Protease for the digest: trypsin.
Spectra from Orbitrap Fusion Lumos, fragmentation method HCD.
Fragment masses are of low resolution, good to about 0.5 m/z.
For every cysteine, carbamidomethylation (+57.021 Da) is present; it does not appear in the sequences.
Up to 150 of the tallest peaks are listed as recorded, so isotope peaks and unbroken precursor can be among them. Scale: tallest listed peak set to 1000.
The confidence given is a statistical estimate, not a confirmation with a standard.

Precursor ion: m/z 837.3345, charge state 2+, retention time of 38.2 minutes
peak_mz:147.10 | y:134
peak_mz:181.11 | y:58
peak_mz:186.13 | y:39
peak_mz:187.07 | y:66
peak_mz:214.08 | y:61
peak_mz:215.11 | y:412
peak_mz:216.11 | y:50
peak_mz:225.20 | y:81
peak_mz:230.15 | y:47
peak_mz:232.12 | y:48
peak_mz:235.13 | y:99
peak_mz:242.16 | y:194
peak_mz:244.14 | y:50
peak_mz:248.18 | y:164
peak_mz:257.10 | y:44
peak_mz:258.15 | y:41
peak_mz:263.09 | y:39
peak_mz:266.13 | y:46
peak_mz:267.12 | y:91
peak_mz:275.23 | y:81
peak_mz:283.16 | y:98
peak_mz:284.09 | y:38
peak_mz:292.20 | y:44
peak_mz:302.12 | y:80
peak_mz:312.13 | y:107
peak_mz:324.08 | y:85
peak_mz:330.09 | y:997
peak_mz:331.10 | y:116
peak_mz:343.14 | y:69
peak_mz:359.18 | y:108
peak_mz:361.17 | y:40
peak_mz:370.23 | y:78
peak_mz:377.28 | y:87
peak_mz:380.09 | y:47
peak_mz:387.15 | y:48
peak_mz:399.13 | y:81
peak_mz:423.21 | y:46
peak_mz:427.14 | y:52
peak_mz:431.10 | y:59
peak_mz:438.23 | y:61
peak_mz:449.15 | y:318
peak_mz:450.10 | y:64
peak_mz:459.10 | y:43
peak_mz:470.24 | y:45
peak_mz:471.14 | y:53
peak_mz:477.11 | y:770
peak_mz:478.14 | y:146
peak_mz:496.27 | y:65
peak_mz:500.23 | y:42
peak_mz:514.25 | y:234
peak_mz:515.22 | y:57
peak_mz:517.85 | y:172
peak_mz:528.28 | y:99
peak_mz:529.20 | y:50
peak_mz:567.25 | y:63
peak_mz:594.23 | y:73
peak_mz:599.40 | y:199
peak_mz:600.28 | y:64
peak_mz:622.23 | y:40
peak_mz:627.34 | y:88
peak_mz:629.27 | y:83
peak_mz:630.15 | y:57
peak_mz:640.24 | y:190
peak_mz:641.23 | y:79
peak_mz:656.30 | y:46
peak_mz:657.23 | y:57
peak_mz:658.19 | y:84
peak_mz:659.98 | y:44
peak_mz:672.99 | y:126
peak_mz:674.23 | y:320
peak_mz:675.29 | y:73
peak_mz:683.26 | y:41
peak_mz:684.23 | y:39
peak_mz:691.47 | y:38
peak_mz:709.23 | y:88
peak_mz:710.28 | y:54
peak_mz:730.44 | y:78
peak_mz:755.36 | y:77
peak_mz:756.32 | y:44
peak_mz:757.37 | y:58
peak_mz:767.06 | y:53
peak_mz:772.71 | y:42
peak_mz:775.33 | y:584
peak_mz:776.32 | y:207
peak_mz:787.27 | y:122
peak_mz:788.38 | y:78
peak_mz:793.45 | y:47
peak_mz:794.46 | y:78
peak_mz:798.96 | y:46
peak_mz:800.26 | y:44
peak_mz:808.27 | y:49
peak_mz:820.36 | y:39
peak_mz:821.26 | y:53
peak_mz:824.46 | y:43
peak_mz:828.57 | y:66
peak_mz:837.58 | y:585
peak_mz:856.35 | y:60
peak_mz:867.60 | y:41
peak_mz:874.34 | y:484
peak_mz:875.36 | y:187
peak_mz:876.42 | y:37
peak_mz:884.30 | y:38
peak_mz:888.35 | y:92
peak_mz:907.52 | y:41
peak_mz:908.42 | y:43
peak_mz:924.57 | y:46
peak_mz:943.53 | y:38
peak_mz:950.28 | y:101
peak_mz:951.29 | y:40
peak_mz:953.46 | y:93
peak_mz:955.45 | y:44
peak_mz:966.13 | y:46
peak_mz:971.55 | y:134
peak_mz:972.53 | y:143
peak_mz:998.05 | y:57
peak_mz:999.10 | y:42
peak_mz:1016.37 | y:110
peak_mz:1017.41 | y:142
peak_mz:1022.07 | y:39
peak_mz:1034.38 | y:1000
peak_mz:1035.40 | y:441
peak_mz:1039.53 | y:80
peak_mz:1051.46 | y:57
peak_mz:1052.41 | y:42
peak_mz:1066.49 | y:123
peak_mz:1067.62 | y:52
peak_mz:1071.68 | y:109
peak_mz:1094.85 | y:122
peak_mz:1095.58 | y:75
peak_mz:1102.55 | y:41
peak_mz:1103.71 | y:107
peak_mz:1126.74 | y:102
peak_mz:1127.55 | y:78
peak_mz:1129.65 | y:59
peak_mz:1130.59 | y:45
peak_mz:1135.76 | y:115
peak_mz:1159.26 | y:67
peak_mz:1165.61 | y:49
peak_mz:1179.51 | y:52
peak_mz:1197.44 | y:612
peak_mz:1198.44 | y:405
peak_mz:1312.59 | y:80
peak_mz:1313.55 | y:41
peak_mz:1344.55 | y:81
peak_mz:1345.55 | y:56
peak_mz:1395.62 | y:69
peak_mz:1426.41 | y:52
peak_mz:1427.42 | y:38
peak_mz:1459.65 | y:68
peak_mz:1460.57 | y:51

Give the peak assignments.
y8 at 1034.38 | b3 at 330.09 | b4 at 477.11 | y9 at 1197.44 | y6 at 775.33 | y7 at 874.34 | y8 13C at 1035.40 | b2 at 215.11 | y9 13C at 1198.44 | y5 at 674.23 | a4 at 449.15 | y4 at 514.25 | y6 13C at 776.32 | y9(2+) at 599.40 | b5 at 640.24 | y7 13C at 875.36 | y8(2+) at 517.85 | y2 at 248.18 | b4 13C at 478.14 | y8-17 at 1017.41 | y1 at 147.10 | y10(2+) at 672.99 | y8-18 at 1016.37 | y3-18 at 359.18 | b3-18 at 312.13 | y3 at 377.28 | y10 at 1344.55 | a3 at 302.12 | b5 13C at 641.23 | y5 13C at 675.29 | y11 at 1459.65 | a2 at 187.07 | y4-18 at 496.27 | y7-18 at 856.35 | y6-18 at 757.37 | y4 13C at 515.22 | y5-17 at 657.23 | y10 13C at 1345.55 | y9-18 at 1179.51 | b11 at 1426.41 | y11 13C at 1460.57 | y2-18 at 230.15 | y5-18 at 656.30 | b6 at 800.26 | b4-18 at 459.10 | b5-18 at 622.23 | b11 13C at 1427.42

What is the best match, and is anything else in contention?
1. (fo)-GEDFYCVTCHETK 90%

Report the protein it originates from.
Four and a half LIM domains protein 1 (FHL1, Q13642), residues 145 to 157.